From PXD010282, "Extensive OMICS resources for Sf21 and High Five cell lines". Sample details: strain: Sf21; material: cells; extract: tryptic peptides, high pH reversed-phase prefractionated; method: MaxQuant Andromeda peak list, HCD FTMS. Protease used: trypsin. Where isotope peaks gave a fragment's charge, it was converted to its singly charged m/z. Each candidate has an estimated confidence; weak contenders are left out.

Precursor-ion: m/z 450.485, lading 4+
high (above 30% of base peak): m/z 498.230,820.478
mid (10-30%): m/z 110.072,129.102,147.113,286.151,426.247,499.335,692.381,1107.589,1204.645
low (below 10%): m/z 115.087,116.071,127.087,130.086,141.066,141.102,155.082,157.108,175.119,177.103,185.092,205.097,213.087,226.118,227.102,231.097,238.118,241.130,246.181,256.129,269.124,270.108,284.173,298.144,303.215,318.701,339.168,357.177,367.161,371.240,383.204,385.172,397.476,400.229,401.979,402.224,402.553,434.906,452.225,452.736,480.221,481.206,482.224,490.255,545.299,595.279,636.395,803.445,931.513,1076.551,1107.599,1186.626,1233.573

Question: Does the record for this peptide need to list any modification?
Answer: No modification to report.

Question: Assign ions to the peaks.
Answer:
- 147.113: y1
- 303.215: y2
- 499.335: y4
- 636.395: y5
- 318.701: y5^2
- 820.478: y7
- 1107.589: y10
- 1204.645: y11
- 402.224: y11^3
- 286.151: b2
- 383.204: b3
- 498.230: b4
- 595.279: b5
- 298.144: b5^2
- 129.102: y1-H2O
- 130.086: y1-NH3
- 803.445: y7-NH3
- 931.513: y8-H2O
- 545.299: y10-H2O^2
- 1186.626: y11-H2O
- 269.124: b2-NH3
- 480.221: b4-H2O
- 481.206: b4-NH3
- 127.087: int(PG-CO)
- 155.082: int(PG)
- 185.092: int(PS)
- 213.087: int(PD)
- 227.102: int(EP)
- 231.097: int(TE)
- 238.118: int(PGT-H2O)
- 256.129: int(PGT)
- 367.161: int(DPPG)
- 385.172: int(PGTE)
- 482.224: int(PPGTE)
- 110.072: imm(H)

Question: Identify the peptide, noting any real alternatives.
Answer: REPDPPGTEPSHPVRK
Match probability: 99%